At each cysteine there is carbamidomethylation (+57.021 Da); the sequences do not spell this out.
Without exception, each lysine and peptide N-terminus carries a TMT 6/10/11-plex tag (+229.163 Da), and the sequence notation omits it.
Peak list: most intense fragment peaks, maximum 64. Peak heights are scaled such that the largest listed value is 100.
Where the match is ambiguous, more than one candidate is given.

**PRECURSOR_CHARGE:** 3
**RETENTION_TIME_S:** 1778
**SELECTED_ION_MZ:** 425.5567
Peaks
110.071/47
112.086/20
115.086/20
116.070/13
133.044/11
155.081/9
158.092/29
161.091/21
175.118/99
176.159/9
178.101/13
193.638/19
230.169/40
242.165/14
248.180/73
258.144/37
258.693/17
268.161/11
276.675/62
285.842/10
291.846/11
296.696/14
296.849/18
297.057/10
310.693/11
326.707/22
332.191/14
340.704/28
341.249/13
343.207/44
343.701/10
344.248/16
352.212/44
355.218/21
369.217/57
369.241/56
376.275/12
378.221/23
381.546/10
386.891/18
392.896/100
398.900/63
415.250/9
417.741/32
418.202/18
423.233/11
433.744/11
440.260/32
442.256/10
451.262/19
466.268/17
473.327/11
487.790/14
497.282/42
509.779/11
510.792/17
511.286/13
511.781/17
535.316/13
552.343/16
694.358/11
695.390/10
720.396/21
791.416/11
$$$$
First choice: RPS[Phospho]QGPPAR, probability 99%
Chemical formula: C48[13C]4H89N17[15N]O17P
Monoisotopic mass: 1273.6495 Da
Mass error: -1.0 ppm
Bond coverage: 6 of 8
Order taken from the database: S3-Q4, P7-A8
Matched peaks: 112.086 [immonium R-NH3], 155.081 [int GP], 158.092 [y1-NH3], 175.118 [y1], 193.638 [b1^2], 230.169 [tag ion], 242.165 [b2^2], 276.675 [b3-H3PO4^2], 340.704 [b4-H3PO4^2], 343.207 [y3], 369.217 [b5-H3PO4^2], 392.896 [prec-H3PO4^3], 417.741 [b6-H3PO4^2], 418.202 [b5^2], 423.233 [y4-NH3], 440.260 [y4], 466.268 [b7-H3PO4^2], 497.282 [y5], 552.343 [b3-H3PO4], 694.358 [y7-H3PO4], 791.416 [y8-H3PO4]

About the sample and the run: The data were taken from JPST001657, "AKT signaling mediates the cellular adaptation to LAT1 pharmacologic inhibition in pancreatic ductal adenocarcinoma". In terms of species, the sample is from Homo sapiens. The proteins had been digested by trypsin. Mass spectrometer used: Q Exactive.